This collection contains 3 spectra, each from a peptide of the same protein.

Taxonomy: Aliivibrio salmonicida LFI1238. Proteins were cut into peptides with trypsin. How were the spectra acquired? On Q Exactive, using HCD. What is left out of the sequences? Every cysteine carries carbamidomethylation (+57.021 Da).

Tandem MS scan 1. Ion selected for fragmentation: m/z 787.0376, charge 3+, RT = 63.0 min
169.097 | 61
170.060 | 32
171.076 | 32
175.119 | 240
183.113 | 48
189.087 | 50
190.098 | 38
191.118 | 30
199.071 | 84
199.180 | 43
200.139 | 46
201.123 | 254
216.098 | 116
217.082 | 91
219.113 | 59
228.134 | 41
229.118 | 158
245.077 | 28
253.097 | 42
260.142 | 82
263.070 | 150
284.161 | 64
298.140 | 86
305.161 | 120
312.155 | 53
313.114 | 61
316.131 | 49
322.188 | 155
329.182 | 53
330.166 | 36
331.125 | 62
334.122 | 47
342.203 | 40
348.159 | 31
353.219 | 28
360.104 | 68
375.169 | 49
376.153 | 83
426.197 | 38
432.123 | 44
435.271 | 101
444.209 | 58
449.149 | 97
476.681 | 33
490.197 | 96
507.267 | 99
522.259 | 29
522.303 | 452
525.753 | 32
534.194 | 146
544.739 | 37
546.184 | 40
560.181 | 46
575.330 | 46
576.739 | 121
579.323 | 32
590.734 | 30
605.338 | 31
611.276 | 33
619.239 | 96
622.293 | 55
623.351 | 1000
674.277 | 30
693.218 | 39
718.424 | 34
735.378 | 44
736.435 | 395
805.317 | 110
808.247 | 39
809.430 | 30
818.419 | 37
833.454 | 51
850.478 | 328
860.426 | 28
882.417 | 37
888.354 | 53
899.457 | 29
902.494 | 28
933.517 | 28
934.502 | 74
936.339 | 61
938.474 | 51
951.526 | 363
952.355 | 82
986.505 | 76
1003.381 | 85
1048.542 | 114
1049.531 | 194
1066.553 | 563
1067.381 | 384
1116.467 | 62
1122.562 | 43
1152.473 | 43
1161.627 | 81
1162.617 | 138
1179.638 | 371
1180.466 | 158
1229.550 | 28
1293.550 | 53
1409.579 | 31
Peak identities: 171.076 -> int TS-H2O | 175.119 -> y1+ | 183.113 -> int SI-H2O | 189.087 -> int TS | 199.071 -> int DT-H2O | 200.139 -> int NL-CO | 201.123 -> int SI | 216.098 -> int TN | 217.082 -> int DT | 228.134 -> int NL | 245.077 -> int DE | 260.142 -> b2+ | 263.070 -> int M(+15.99)D | 305.161 -> y2-NH3+ | 312.155 -> int LDT-H2O | 313.114 -> int DTN-H2O | 316.131 -> int EW | 322.188 -> y2+ | 329.182 -> int TNL | 330.166 -> int LDT | 331.125 -> int DTN | 334.122 -> int WM(+15.99) | 342.203 -> int DIL | 360.104 -> int DDE | 375.169 -> b3+ | 376.153 -> int M(+15.99)DI | 435.271 -> y3+ | 444.209 -> int LDTN | 449.149 -> int WM(+15.99)D | 476.681 -> b7++ | 490.197 -> b4+ | 522.303 -> y4+ | 534.194 -> b8++ | 546.184 -> int DDEW | 590.734 -> b9++ | 605.338 -> y5-H2O+ | 619.239 -> b5+ | 623.351 -> y5+ | 718.424 -> y6-H2O+ | 736.435 -> y6+ | 805.317 -> b6+ | 833.454 -> y7-NH3+ | 850.478 -> y7+ | 888.354 -> b7-CH4SO+ | 933.517 -> y8-H2O+ | 934.502 -> y8-NH3+ | 951.526 -> y8+ | 952.355 -> b7+ | 1003.381 -> b8-CH4SO+ | 1048.542 -> y9-H2O+ | 1049.531 -> y9-NH3+ | 1066.553 -> y9+ | 1067.381 -> b8+ | 1116.467 -> b9-CH4SO+ | 1152.473 -> a9+ | 1161.627 -> y10-H2O+ | 1162.617 -> y10-NH3+ | 1179.638 -> y10+ | 1180.466 -> b9+ | 1229.550 -> b10-CH4SO+ | 1293.550 -> b10+
Likeliest peptide: MKDDEWM(+15.99)DILDTNLTSIFR
Confidence in the match: 0.99
Lower-ranked matches: none
Apparently also in the isolation window: DIVYFHSLFWPAM(+15.99)LDGAGFR, 3+, precursor 786.72. Ions: 229.118 -> b2+ | 507.267 -> y5+ | 622.293 -> y6+ | 735.378 -> y7+ | 882.417 -> y8+ | 1122.562 -> b9+

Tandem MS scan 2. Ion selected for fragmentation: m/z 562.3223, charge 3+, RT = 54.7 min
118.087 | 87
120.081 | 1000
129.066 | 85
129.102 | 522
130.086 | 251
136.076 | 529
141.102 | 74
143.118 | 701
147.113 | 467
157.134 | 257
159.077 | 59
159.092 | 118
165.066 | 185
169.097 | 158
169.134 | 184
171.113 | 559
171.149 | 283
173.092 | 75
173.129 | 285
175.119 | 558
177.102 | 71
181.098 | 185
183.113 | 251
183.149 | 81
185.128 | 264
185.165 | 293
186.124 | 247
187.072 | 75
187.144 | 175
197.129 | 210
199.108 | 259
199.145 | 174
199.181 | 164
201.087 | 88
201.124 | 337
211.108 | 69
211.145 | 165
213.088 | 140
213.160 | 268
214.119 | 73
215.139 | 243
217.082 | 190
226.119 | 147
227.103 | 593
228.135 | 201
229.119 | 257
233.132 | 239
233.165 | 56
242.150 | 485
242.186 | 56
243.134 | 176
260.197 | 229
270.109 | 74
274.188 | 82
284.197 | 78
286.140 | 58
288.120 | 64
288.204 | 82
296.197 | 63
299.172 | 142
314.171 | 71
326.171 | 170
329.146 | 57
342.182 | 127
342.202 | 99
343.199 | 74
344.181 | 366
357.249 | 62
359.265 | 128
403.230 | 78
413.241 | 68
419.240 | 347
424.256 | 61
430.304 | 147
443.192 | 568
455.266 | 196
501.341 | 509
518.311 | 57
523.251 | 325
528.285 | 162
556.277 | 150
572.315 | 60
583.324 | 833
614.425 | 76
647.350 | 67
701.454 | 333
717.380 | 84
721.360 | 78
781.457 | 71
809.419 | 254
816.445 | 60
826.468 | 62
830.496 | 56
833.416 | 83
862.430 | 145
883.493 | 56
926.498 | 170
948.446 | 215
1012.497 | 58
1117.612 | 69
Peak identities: 129.102 -> y1-H2O+ | 130.086 -> y1-NH3+ | 143.118 -> a2+ | 147.113 -> y1+ | 171.113 -> b2+ | 242.150 -> b3+ | 242.186 -> y2-H2O+ | 260.197 -> y2+ | 359.265 -> y3+ | 430.304 -> y4+ | 501.341 -> y5+ | 614.425 -> y6+ | 701.454 -> y7+ | 830.496 -> y8+ | 1117.612 -> y11+
Likeliest peptide: GLALNVTDAESIAAVLK
Confidence in the match: 0.99
Lower-ranked matches: none

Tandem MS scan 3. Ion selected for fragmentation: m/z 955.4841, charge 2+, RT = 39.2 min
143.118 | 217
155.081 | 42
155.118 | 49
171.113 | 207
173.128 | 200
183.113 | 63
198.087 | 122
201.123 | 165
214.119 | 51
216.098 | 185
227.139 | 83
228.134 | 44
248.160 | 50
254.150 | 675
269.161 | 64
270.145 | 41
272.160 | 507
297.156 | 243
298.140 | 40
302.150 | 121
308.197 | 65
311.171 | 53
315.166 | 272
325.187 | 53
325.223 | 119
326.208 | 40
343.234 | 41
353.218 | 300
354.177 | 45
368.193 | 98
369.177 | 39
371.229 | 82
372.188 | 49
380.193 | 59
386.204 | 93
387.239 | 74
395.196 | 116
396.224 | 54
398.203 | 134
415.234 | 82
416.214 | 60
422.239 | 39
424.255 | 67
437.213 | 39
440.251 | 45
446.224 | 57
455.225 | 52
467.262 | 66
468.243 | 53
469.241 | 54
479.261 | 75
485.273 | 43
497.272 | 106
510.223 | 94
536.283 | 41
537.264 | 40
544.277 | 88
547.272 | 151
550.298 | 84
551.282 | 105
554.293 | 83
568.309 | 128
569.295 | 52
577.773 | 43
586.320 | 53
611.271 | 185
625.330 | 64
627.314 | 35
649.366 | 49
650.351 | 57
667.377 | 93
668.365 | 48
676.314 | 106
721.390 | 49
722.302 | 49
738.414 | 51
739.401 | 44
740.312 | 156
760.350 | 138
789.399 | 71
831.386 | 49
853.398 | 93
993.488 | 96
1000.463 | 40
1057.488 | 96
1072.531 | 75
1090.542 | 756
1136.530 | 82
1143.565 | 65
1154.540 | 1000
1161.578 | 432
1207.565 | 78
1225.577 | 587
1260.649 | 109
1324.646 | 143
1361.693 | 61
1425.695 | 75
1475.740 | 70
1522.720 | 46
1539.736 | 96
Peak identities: 143.118 -> a2+ | 155.081 -> int PG | 171.113 -> b2+ | 173.128 -> int TV-CO | 183.113 -> int TV-H2O | 198.087 -> int NT-H2O | 201.123 -> int TV | 214.119 -> int VN | 216.098 -> int NT | 248.160 -> y2+ | 254.150 -> b3-H2O+ | 272.160 -> b3+ | 297.156 -> int TVN-H2O | 302.150 -> int PGF | 315.166 -> int TVN | 325.187 -> int VAPG | 343.234 -> a4+ | 353.218 -> b4-H2O+ | 371.229 -> b4+ | 386.204 -> int NTVA | 395.196 -> y3+ | 415.234 -> int PGFI | 416.214 -> int TVNT | 446.224 -> y4-CH4SO+ | 467.262 -> b5-H2O+ | 468.243 -> b5-NH3+ | 485.273 -> b5+ | 510.223 -> y4+ | 544.277 -> int PGFIE | 547.272 -> y5-CH4SO+ | 568.309 -> b6-H2O+ | 569.295 -> b6-NH3+ | 577.773 -> y10++ | 586.320 -> b6+ | 611.271 -> y5+ | 667.377 -> b7-H2O+ | 668.365 -> b7-NH3+ | 676.314 -> y6-CH4SO+ | 722.302 -> y6-H2O+ | 738.414 -> b8-H2O+ | 739.401 -> b8-NH3+ | 740.312 -> y6+ | 789.399 -> y7-CH4SO+ | 853.398 -> y7+ | 993.488 -> y9-CH4SO+ | 1000.463 -> y8+ | 1057.488 -> y9+ | 1090.542 -> y10-CH4SO+ | 1136.530 -> y10-H2O+ | 1154.540 -> y10+ | 1161.578 -> y11-CH4SO+ | 1207.565 -> y11-H2O+ | 1225.577 -> y11+ | 1260.649 -> y12-CH4SO+ | 1324.646 -> y12+ | 1361.693 -> y13-CH4SO+ | 1425.695 -> y13+ | 1475.740 -> y14-CH4SO+ | 1522.720 -> y14-NH3+ | 1539.736 -> y14+
Likeliest peptide: GITVNTVAPGFIETDM(+15.99)TK
Confidence in the match: 0.99
Lower-ranked matches: none

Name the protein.
3-oxoacyl-[acyl-carrier-protein] reductase (fabG, B6EJ00).

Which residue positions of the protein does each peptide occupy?
GLALNVTDAESIAAVLK (56-72), MKDDEWMDILDTNLTSIFR (99-117), GITVNTVAPGFIETDMTK (174-191).

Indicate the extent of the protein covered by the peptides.
Residues covered: 54; residues in the protein: 245; coverage: 22%.